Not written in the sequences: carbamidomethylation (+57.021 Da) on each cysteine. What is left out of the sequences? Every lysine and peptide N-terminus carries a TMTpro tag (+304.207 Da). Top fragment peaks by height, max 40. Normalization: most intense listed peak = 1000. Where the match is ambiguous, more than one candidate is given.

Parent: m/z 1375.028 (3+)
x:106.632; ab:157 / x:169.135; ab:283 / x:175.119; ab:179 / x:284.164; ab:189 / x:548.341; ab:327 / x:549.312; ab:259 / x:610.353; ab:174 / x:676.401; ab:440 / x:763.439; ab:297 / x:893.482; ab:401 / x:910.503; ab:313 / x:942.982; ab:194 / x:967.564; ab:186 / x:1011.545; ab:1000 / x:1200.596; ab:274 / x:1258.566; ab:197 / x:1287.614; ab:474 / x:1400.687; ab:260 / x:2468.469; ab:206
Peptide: GSVQSFTPSPVEYNSPGLSSNSPVLSGSYSSGISSLSR (confidence 90%)
Calculated monoisotopic mass: 4122.0354 Da; Cleavages seen: 12 of 37; Source protein: Dedicator of cytokinesis protein 4 (Dock4, P59764); Protein positions: 1828-1865; Species: Mus musculus
Explained peaks: 175.119 -> y1, 284.164 -> int(SPV), 548.341 -> b3, 549.312 -> y5, 676.401 -> b4, 763.439 -> b5, 893.482 -> y9, 910.503 -> b6, 942.982 -> y19 2+, 1011.545 -> b7, 1200.596 -> y12, 1287.614 -> y13, 1400.687 -> y14

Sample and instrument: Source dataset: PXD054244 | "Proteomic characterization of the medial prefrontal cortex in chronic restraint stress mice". Organism(s): Mus musculus. Recorded for this sample: material: medial prefrontal cortex. Proteins were digested with trypsin. The mass spectrometer was Orbitrap Fusion Lumos.